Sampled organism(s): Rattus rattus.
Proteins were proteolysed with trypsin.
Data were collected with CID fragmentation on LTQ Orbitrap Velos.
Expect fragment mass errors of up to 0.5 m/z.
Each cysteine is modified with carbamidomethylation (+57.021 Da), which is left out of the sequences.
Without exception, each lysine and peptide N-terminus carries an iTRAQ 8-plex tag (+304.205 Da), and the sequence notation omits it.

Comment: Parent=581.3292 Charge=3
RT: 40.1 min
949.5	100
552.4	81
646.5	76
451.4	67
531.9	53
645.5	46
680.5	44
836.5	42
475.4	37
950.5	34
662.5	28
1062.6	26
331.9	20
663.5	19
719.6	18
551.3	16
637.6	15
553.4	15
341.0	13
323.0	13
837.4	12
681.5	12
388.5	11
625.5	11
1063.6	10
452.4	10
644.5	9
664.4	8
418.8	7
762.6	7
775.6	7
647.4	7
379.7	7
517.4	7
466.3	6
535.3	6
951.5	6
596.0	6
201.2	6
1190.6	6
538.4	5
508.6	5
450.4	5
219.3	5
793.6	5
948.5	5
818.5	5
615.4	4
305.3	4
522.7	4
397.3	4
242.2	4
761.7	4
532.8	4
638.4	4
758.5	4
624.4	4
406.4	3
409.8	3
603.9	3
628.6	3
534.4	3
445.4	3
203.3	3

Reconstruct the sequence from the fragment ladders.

Converting the precursor at m/z 581.3292 (3+) to neutral mass gives 1740.966 Da.

Beginning at water plus a proton (19.018), read the y ions from the C-terminus:
y1 451.4: +432.4 = K(+304.21)
y2 552.4: +101.0 = T
y3 680.5: +128.1 = Q
y4 793.6: +113.1 = L/I
Step from the last y ion to MH+: 948.4 = a gap that this step does not resolve

The b series is read from the N-terminus and starts from a proton (1.007):
b1 406.4: +405.4 = T with the terminal +304.21
b ion 836.5: +430.1 = a gap that this step does not resolve
b ion 949.5: +113.0 = L/I
b ion 1062.6: +113.1 = L/I
How far from the last b ion to MH+ minus water? 661.4 = a gap that this step does not resolve

That gives T(430.1 Da)LLQTK; these steps do not settle the rest. Leu and Ile weigh the same, so both are written L.

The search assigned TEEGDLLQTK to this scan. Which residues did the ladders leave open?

430.1 Da is EEGD, whose residues add up to 430.134.
Total: 1740.972 Da calculated, 1740.966 Da from the precursor.

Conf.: confident, 99%
Fragment matches:
ion	m/z
b6	949.5
y2	552.4
b9++	646.5
y1	451.4
b7++	531.9
y3	680.5
b5	836.5
b6++	475.4
b6 isotope	950.5
y3-H2O	662.5
b7	1062.6
b9-H2O++	637.6
y2 isotope	553.4
y3++	341.0
b5 isotope	837.4
y3 isotope	681.5
b7 isotope	1063.6
y1 isotope	452.4
b5++	418.8
y4-H2O	775.6
b2-H2O	517.4
b6-H2O++	466.3
y4	793.6
b5-H2O	818.5
y4++	397.3
b1	406.4
b5-H2O++	409.8
y2-H2O	534.4